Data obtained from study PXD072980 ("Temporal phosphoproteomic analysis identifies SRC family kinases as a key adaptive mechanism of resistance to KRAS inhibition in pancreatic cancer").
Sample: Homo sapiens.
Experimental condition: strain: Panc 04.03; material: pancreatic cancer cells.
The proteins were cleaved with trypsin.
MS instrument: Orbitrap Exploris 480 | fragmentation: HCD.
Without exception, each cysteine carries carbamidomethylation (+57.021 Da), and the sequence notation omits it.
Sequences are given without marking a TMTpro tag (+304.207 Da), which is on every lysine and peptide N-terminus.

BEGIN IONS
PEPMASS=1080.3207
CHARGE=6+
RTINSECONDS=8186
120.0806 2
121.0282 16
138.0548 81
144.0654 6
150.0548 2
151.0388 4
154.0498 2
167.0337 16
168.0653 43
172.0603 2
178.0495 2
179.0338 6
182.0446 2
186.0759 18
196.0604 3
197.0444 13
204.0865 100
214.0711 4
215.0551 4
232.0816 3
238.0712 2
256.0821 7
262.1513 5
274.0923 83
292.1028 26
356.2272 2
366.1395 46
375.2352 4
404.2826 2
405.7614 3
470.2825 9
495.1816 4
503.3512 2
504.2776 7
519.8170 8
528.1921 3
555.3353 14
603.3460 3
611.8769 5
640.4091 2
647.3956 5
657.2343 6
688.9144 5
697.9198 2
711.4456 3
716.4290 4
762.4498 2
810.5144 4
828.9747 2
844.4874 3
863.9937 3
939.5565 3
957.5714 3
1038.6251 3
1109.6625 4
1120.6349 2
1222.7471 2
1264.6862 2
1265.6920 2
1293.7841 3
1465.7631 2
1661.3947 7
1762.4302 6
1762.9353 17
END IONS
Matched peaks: none made
Assignment: unknown